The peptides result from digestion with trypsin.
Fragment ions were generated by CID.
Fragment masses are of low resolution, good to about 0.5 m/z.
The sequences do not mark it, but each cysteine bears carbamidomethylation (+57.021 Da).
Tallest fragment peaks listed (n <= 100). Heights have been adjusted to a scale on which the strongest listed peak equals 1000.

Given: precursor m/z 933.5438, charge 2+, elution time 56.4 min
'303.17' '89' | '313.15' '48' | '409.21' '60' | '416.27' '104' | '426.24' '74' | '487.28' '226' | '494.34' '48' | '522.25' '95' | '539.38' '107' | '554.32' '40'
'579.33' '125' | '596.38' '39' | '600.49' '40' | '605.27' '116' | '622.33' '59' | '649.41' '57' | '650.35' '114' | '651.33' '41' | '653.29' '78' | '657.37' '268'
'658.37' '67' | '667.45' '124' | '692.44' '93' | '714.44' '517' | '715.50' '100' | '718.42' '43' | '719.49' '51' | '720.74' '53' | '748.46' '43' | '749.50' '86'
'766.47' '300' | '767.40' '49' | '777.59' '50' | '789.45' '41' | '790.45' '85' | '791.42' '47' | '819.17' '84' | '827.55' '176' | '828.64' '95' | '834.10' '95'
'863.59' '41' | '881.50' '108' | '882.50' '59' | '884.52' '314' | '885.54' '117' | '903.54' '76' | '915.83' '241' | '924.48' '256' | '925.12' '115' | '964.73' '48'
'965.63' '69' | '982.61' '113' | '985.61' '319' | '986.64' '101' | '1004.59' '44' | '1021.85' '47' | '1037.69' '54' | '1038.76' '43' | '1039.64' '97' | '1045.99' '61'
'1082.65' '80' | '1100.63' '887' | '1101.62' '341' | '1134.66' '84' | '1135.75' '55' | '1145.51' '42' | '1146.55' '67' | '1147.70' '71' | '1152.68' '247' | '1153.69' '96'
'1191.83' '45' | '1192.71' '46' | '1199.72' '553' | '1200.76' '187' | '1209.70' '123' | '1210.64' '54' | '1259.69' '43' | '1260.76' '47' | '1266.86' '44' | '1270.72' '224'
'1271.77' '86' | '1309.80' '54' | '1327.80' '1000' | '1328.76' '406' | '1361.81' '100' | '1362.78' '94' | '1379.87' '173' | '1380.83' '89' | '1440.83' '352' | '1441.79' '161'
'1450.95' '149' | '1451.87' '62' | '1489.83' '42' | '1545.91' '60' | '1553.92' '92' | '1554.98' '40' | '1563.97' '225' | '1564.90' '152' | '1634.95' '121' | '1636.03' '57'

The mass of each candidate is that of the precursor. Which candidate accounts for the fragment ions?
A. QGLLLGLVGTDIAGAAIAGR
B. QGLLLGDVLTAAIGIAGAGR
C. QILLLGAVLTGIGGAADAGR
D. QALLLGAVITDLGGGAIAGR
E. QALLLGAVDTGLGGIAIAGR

Candidate E: QALLLGAVDTGLGGIAIAGR.

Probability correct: 0.99
Assignments: 303.17 y3, 313.15 b3, 409.21 b4-NH3, 416.27 y4, 426.24 b4, 487.28 y5, 522.25 b5-NH3, 539.38 b5, 579.33 b6-NH3, 596.38 b6, 649.41 b7-H2O, 650.35 b7-NH3, 651.33 b7-NH3 13C, 657.37 y7, 658.37 y7 13C, 667.45 b7, 714.44 y8, 715.50 y8 13C, 748.46 b8-H2O, 749.50 b8-NH3, 766.47 b8, 767.40 b8 13C, 777.59 y17^2, 827.55 y9, 828.64 y9 13C, 834.10 y18^2, 863.59 b9-H2O, 881.50 b9, 882.50 b9 13C, 884.52 y10, 885.54 y10 13C, 924.48 parent-H2O^2, 965.63 b10-NH3, 982.61 b10, 985.61 y11, 986.64 y11 13C, 1039.64 b11, 1082.65 y12-H2O, 1100.63 y12, 1101.62 y12 13C, 1134.66 b12-H2O, 1152.68 b12, 1153.69 b12 13C, 1191.83 b13-H2O, 1192.71 b13-NH3, 1199.72 y13, 1200.76 y13 13C, 1209.70 b13, 1210.64 b13 13C, 1266.86 b14, 1270.72 y14, 1271.77 y14 13C, 1309.80 y15-H2O, 1327.80 y15, 1328.76 y15 13C, 1361.81 b15-H2O, 1379.87 b15, 1380.83 b15 13C, 1440.83 y16, 1441.79 y16 13C, 1450.95 b16, 1451.87 b16 13C, 1545.91 b17-H2O, 1553.92 y17, 1554.98 y17 13C, 1563.97 b17, 1564.90 b17 13C, 1634.95 b18, 1636.03 b18 13C